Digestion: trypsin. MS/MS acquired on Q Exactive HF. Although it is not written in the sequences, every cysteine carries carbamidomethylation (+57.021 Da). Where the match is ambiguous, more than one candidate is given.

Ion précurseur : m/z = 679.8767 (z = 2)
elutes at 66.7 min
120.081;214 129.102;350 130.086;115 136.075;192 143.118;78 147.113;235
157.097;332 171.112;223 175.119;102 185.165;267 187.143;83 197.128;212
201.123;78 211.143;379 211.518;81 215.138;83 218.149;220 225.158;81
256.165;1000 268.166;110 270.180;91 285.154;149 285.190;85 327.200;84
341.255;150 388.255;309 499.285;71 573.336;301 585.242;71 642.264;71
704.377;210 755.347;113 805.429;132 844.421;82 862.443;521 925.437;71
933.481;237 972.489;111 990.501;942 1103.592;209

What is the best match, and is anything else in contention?
VGVIGAGTMGQGIAK (confidence 0.99)

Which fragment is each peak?
ion	m/z
b3	256.165
y11	990.501
y9	862.443
a2	129.102
b2	157.097
y4	388.255
y6	573.336
y10	933.481
y1	147.113
int IG	171.112
y2	218.149
y7	704.377
y12	1103.592
y8	805.429
y1-NH3	130.086
y11-H2O	972.489
int GVI	270.180
int GVIG	327.200
y2-NH3	201.123
int IG-CO	143.118
y5-NH3	499.285

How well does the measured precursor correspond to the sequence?
Expected m/z 679.8767; deviation +0.1 ppm.

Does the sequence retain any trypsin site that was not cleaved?
None.

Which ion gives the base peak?
What appears at m/z 256.165 is b3, namely the first 3 residues (VGV), charge 1+.